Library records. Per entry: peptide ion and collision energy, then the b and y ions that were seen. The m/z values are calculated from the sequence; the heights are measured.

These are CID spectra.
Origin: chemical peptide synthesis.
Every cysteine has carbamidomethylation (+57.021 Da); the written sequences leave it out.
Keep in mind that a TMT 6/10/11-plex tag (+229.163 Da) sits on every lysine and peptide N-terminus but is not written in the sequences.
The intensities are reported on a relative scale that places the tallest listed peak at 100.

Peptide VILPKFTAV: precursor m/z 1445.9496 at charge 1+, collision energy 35
442.323   5 "b2";
555.407   13 "b3";
794.497   2 "y5";
891.550   100 "y6";
1004.634   26 "y7";
1009.717   20 "b5";
1117.718   26 "y8";
1156.786   27 "b6";
1257.833   24 "b7";
1328.871   30 "b8"

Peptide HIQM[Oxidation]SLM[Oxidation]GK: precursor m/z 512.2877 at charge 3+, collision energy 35
290.670   18 "y3++";
304.690   6 "b3++";
347.212   8 "y4++";
367.229   5 "b1";
376.276   11 "y1";
378.207   31 "b4++";
390.728   5 "y5++";
421.723   52 "b5++";
433.297   63 "y2";
464.246   34 "y6++";
478.265   32 "b6++";
480.313   20 "b2";
528.275   3 "y7++";
551.783   61 "b7++";
580.333   100 "y3";
584.817   2 "y8++";
608.372   16 "b3";
693.417   8 "y4";
755.407   6 "b4";
780.449   7 "y5";
842.439   5 "b5";
927.484   1 "y6";
955.523   7 "b6"

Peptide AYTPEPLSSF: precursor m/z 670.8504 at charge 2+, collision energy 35
253.118   15 "y2";
301.207   1 "b1";
340.150   8 "y3";
464.271   6 "b2";
550.287   77 "y5";
565.318   22 "b3";
776.383   16 "y7";
791.414   100 "b5";
877.430   6 "y8";
1001.551   30 "b7";
1088.583   31 "b8"

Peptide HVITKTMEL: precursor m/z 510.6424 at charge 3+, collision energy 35
233.652   2 "b2++";
261.145   9 "y2";
290.194   9 "b3++";
340.718   5 "b4++";
367.229   7 "b1";
392.185   5 "y3";
466.298   20 "b2";
476.273   5 "y6++";
493.233   9 "y4";
519.347   41 "b5++";
532.815   2 "y7++";
569.871   25 "b6++";
579.382   7 "b3";
635.391   100 "b7++";
699.913   45 "b8++";
850.491   2 "y5";
951.538   7 "y6"

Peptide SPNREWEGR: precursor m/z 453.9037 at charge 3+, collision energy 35
175.119   7 "y1";
232.140   39 "y2";
317.202   13 "b1";
338.656   1 "y5++";
342.703   10 "b4++";
361.183   8 "y3";
407.224   11 "b5++";
414.255   1 "b2";
416.707   3 "y6++";
500.264   14 "b6++";
522.255   8 "y8++";
528.298   7 "b3";
547.262   18 "y4";
564.785   100 "b7++";
593.296   28 "b8++";
676.305   10 "y5"

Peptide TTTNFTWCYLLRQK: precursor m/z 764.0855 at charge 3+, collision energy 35
330.721   3 "y3++";
331.218   10 "b1";
376.276   48 "y1";
387.263   3 "y4++";
432.266   10 "b2";
443.805   6 "y5++";
504.334   32 "y2";
525.337   13 "y6++";
533.313   10 "b3";
605.352   10 "y7++";
647.356   26 "b4";
660.435   13 "y3";
698.392   26 "y8++";
748.916   100 "y9++";
773.519   13 "y4";
794.425   23 "b5";
822.450   23 "y10++";
879.472   32 "y11++";
886.604   13 "y5";
893.961   23 "b12++";
895.472   42 "b6";
929.995   42 "y12++";
957.990   16 "b13++";
980.519   74 "y13++";
1049.667   29 "y6";
1081.552   16 "b7";
1209.698   10 "y7";
1241.582   6 "b8";
1395.777   10 "y8";
1404.646   6 "b9";
1496.824   3 "y9";
1517.730   3 "b10"

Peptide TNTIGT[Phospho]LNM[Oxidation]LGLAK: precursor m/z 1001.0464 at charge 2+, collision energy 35
331.218   8 "b1";
376.276   67 "y1";
445.261   20 "b2";
447.313   39 "y2";
546.308   30 "b3";
552.836   2 "y8++";
560.397   13 "y3";
617.418   55 "y4";
643.343   4 "y9++";
659.393   70 "b4";
671.854   7 "y10++";
716.414   34 "b5";
728.396   1 "y11++";
730.502   39 "y5";
778.920   7 "y12++";
835.941   5 "y13++";
877.538   35 "y6";
897.428   26 "b6";
991.581   17 "y7";
1010.512   4 "b7";
1104.665   100 "y8";
1124.555   21 "b8";
1271.590   12 "b9";
1285.679   7 "y9";
1342.700   28 "y10";
1384.674   12 "b10";
1441.696   6 "b11";
1455.784   14 "y11";
1554.780   12 "b12";
1556.832   12 "y12";
1625.817   18 "b13";
1670.875   2 "y13"

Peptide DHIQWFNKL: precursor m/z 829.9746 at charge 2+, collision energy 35
345.197   61 "b1";
362.203   1 "b4++";
455.243   5 "b5++";
482.256   66 "b2";
489.360   18 "y2";
585.798   2 "b7++";
595.340   58 "b3";
603.403   40 "y3";
657.880   17 "y8++";
723.399   63 "b4";
750.471   100 "y4";
764.427   67 "b8++";
909.478   35 "b5";
936.550   82 "y5";
1056.546   21 "b6";
1064.609   97 "y6";
1170.589   16 "b7";
1177.693   35 "y7";
1314.752   63 "y8"